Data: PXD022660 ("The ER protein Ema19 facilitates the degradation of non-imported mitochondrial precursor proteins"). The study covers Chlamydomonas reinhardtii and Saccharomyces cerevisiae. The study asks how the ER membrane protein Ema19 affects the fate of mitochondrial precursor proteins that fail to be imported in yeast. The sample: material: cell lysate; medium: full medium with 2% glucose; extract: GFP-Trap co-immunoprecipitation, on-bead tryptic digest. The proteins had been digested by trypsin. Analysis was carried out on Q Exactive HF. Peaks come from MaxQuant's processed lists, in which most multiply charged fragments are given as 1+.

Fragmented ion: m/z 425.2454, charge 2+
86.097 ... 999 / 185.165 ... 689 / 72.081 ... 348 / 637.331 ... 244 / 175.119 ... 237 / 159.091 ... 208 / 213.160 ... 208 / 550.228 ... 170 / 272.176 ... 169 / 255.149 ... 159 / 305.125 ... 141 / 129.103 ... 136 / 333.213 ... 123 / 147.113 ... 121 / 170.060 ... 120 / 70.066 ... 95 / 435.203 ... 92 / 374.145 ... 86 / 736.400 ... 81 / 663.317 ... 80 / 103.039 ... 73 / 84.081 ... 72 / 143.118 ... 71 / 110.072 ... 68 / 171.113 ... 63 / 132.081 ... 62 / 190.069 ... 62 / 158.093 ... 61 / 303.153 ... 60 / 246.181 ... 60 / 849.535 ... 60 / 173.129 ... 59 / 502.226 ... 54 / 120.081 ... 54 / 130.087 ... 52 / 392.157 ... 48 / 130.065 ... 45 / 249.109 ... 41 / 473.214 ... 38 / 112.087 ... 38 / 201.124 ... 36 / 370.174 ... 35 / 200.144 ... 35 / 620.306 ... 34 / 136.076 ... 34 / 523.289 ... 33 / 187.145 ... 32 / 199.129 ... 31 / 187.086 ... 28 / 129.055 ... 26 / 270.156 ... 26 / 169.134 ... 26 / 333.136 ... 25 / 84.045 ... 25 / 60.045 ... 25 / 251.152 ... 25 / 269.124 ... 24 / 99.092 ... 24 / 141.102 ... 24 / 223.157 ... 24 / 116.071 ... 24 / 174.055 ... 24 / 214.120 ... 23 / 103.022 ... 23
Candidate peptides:
1) LVNW[+3.9949]SVK, probability 90%
Chemical formula: C39H64N10O11
Mass error: +0.8 ppm
Share of listed intensity explained: 59%
Bond coverage: 6 of 6
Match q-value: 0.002
From protein: Valine--tRNA ligase, mitochondrial (VAS1, P07806)
Organism: Saccharomyces cerevisiae
Precursor neutral mass: 848.476 Da
Residues whose order the peaks leave open: none
Ions assigned: 86.097 imm L/I, 185.165 a2, 72.081 imm V, 637.331 y5, 159.091 imm W, 213.160 b2, 305.125 internal-NW[+3.9949], 129.103 y1-18, 333.213 y3, 147.113 y1, 374.145 internal-NW[+3.9949]S-18, 736.400 y6, 84.081 imm K-17, 246.181 y2, 130.087 y1-17, 392.157 internal-NW[+3.9949]S, 620.306 y5-17, 523.289 y4, 60.045 imm S, 214.120 internal-VN